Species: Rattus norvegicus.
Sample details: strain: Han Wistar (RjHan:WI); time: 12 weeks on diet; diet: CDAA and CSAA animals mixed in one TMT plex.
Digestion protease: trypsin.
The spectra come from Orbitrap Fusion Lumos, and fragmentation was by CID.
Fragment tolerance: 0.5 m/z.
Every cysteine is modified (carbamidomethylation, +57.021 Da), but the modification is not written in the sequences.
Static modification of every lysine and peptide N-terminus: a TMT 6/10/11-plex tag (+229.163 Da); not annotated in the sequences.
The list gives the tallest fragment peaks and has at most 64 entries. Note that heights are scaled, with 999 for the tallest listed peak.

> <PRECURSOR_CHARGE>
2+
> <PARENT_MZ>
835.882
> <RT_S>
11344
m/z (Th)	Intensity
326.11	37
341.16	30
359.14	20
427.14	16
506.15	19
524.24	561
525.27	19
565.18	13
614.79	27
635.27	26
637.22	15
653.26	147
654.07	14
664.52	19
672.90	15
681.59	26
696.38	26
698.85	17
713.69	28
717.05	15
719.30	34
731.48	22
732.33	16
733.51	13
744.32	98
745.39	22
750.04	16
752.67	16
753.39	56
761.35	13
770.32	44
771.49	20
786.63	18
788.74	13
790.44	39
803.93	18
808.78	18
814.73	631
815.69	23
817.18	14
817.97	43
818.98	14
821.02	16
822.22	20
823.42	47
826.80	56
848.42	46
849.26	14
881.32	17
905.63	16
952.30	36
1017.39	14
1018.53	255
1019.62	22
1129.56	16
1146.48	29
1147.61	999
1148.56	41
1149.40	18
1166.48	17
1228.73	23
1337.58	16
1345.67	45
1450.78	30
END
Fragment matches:
  326.11 y2 +CF
  427.14 y3 +T
  524.24 y4 +P
  653.26 y5 +E
  823.42 y7 +GL
  952.30 y8 +E
  719.30 b4
  848.42 b5 +E
  1018.53 b7 +GL
  1147.61 b8 +E
  1345.67 b10 +PT
  635.27 y5-H2O
  826.80 prec-H2O²⁺
  525.27 y4+i
  654.07 y5+i
  849.26 b5+i
  1019.62 b7+i
  1148.56 b8+i
Top hit: SCLEEGLEPTCF
ID confidence: confident
Runners-up: none found
Formula: C68[13C]4H112N15[15N]O25S2
Calculated mass: 1669.7530 Da
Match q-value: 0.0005
From protein: Flavin-containing monooxygenase 3 (Fmo3, Q9EQ76)
Taxon: Rattus norvegicus
Termini: one end was not made by the enzyme